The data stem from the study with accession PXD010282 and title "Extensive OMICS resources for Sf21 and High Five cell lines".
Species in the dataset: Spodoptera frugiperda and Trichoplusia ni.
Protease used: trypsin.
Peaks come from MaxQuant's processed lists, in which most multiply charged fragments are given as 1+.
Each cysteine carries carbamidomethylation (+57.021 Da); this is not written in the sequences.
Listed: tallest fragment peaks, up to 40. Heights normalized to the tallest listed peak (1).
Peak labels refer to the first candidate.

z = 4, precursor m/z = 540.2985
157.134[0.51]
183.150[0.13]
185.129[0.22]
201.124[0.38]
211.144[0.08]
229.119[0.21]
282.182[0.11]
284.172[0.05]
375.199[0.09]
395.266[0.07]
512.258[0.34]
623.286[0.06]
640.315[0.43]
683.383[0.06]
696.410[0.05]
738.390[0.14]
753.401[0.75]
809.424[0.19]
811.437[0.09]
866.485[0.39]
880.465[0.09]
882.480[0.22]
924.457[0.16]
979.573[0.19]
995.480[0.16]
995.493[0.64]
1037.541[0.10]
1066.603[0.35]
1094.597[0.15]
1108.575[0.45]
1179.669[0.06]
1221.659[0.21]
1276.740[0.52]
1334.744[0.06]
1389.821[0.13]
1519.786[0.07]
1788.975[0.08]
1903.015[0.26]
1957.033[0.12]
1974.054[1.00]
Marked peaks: 375.20 y(3) +AER | 512.26 y(4) +H | 640.32 y(5) +Q | 753.40 y(6) +L | 866.49 y(7) +L | 979.57 y(8) +L | 1094.60 y(9) +D | 1519.79 y(14) | 1788.98 y(16) +LR | 1903.02 y(17) +N | 1974.05 y(18) +A | 185.13 b(2) +AL | 623.29 y(5)-NH3 | 1957.03 y(18)-NH3 | 157.13 a(2) | 201.12 int(DL-CO) | 229.12 int(DL)
Likeliest peptide: ALANLRPADAADLLLQHAER [high, 99%]
PTMs: none | Elemental formula: C93H156N30O29 | Calculated monoisotopic mass: 2157.1654 Da | Bond coverage: 11 of 19 | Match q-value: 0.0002 | Protein match: Uncharacterized protein LOC113506598 (LOC113506598, A0A7E5WYH3) | Location: 475-494 | Order not fixed by the main ion series: A1-L2, L5-R6, P7-A11, A18-R20